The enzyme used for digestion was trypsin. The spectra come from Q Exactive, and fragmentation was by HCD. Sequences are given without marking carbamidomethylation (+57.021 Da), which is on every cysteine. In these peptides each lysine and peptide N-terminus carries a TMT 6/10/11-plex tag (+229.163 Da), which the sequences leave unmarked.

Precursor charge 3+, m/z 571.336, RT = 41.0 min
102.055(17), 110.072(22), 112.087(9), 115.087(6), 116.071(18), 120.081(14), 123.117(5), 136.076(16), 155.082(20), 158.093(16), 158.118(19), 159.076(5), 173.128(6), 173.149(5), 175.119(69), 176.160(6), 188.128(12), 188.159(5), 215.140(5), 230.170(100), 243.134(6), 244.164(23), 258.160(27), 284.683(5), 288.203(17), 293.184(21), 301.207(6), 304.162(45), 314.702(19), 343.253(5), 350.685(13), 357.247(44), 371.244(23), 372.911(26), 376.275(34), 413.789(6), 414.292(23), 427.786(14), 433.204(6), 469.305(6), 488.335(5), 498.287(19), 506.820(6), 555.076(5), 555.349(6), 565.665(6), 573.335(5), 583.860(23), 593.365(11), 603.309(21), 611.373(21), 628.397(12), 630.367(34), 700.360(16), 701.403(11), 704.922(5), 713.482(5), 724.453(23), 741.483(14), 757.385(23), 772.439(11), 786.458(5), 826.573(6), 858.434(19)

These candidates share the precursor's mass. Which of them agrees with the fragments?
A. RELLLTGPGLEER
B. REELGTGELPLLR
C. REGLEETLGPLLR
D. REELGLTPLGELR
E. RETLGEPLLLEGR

Answer: A

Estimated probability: 0.99
Fragment assignments:
| m/z | ion |
|---|---|
| 175.119 | y1 |
| 304.162 | y2 |
| 433.204 | y3 |
| 603.309 | y5 |
| 700.360 | y6 |
| 350.685 | y6^2 |
| 757.385 | y7 |
| 858.434 | y8 |
| 258.160 | b2^2 |
| 628.397 | b3 |
| 314.702 | b3^2 |
| 741.483 | b4 |
| 371.244 | b4^2 |
| 427.786 | b5^2 |
| 506.820 | b7^2 |
| 555.349 | b8^2 |
| 583.860 | b9^2 |
| 704.922 | b11^2 |
| 158.093 | y1-NH3 |
| 498.287 | b2-NH3 |
| 611.373 | b3-NH3 |
| 724.453 | b4-NH3 |
| 469.305 | b6-H2O^2 |
| 713.482 | a4 |
| 565.665 | precursor-NH3^3 |
| 155.082 | int. GP |
| 159.076 | int. TG |
| 215.140 | int. LT |
| 243.134 | int. EL |
| 102.055 | E immonium |
| 112.087 | R-NH3 immonium |
| 230.170 | cleaved tag |